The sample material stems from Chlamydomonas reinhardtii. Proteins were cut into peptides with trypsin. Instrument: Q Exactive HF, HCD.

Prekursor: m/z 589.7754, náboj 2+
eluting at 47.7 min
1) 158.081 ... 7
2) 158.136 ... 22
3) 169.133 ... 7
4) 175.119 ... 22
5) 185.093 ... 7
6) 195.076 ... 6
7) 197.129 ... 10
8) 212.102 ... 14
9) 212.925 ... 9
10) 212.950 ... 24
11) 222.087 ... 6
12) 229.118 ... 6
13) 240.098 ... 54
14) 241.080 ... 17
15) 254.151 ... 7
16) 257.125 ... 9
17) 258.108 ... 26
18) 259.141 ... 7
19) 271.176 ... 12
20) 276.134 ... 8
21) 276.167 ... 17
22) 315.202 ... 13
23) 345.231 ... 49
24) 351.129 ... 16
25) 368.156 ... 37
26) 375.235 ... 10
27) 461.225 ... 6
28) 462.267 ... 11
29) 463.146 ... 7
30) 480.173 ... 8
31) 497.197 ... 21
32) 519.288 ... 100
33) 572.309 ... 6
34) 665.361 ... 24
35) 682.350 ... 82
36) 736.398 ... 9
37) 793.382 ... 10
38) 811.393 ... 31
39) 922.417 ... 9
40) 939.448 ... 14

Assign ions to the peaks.
175.119 [y1]; 276.167 [y2]; 375.235 [y3]; 462.267 [y4]; 519.288 [y5]; 682.350 [y6]; 811.393 [y7]; 939.448 [y8]; 240.098 [b2]; 368.156 [b3]; 497.197 [b4]; 259.141 [y2-NH3]; 793.382 [y7-H2O]; 922.417 [y8-NH3]; 461.225 [y8-H2O++]; 222.087 [b2-H2O]; 351.129 [b3-NH3]; 480.173 [b4-NH3]; 212.102 [a2]; 257.125 [internal QQ]; 258.108 [internal QE]

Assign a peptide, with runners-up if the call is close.
#1 [-17.0265]-QQQEYGSVTR	99%